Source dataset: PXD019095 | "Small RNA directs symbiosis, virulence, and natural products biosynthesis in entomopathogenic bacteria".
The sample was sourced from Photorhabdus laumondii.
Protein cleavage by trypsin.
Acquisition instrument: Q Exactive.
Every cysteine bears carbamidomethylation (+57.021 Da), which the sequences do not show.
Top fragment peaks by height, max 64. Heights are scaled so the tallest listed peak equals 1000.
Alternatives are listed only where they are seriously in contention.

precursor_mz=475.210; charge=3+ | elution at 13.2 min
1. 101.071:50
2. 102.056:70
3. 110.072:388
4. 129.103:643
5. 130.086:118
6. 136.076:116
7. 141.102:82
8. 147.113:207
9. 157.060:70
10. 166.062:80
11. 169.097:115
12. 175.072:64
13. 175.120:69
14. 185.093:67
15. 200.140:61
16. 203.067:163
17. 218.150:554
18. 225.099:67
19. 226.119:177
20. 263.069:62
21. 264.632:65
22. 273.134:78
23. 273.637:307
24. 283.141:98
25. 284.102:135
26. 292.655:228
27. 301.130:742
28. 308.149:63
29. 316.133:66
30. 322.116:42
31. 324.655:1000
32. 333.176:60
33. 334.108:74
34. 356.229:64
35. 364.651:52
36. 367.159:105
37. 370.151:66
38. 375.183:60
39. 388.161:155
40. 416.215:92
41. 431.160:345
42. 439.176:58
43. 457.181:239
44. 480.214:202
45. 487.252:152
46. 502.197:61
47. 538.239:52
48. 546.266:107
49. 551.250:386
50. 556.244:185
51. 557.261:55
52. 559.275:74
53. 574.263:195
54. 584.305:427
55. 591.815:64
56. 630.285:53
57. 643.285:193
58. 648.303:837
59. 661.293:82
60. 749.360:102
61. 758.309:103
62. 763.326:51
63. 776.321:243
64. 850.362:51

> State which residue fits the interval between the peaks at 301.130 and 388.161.
Peak-to-peak difference 87.031; matches serine (S), residue mass 87.032.

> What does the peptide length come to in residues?
13 residues long.

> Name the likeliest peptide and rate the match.
YHSSVSDPAM(+15.99)DAK
P(correct): 99%
Alternatives: none found

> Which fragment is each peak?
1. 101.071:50 ?
2. 102.056:70 ?
3. 110.072:388 immonium H
4. 129.103:643 y1-H2O
5. 130.086:118 y1-NH3
6. 136.076:116 immonium Y
7. 141.102:82 int(PA-CO)
8. 147.113:207 y1
9. 157.060:70 int(SS-H2O)
10. 166.062:80 ?
11. 169.097:115 int(PA)
12. 175.072:64 int(SS)
13. 175.120:69 ?
14. 185.093:67 ?
15. 200.140:61 y2-H2O
16. 203.067:163 int(SD)
17. 218.150:554 y2
18. 225.099:67 int(HS)
19. 226.119:177 ?
20. 263.069:62 int(M(+15.99)D)
21. 264.632:65 ?
22. 273.134:78 a2
23. 273.637:307 ?
24. 283.141:98 ?
25. 284.102:135 ?
26. 292.655:228 y6-CH4SO 2+
27. 301.130:742 b2
28. 308.149:63 ?
29. 316.133:66 int(PAM(+15.99))
30. 322.116:42 ?
31. 324.655:1000 y6 2+
32. 333.176:60 y3
33. 334.108:74 int(AM(+15.99)D)
34. 356.229:64 ?
35. 364.651:52 ?
36. 367.159:105 ?
37. 370.151:66 b3-H2O
38. 375.183:60 ?
39. 388.161:155 b3
40. 416.215:92 y4-CH4SO
41. 431.160:345 int(DPAM(+15.99))
42. 439.176:58 ?
43. 457.181:239 b4-H2O
44. 480.214:202 y4
45. 487.252:152 y5-CH4SO
46. 502.197:61 int(PAM(+15.99)DA)
47. 538.239:52 ?
48. 546.266:107 a5
49. 551.250:386 y5
50. 556.244:185 ?
51. 557.261:55 ?
52. 559.275:74 ?
53. 574.263:195 b5
54. 584.305:427 y6-CH4SO
55. 591.815:64 ?
56. 630.285:53 ?
57. 643.285:193 b6-H2O
58. 648.303:837 y6
59. 661.293:82 b6
60. 749.360:102 ?
61. 758.309:103 b7-H2O
62. 763.326:51 y7
63. 776.321:243 b7
64. 850.362:51 y8

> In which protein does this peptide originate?
2-oxoglutarate dehydrogenase E1 component (sucA, A0A6L9JM94), residues 76 to 88.

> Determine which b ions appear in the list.
b2, b3, b5, b6 and b7.

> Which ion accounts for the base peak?
The annotation at m/z 324.655 is y6 2+, which stands for the last 6 residues (PAMDAK), charge 2+.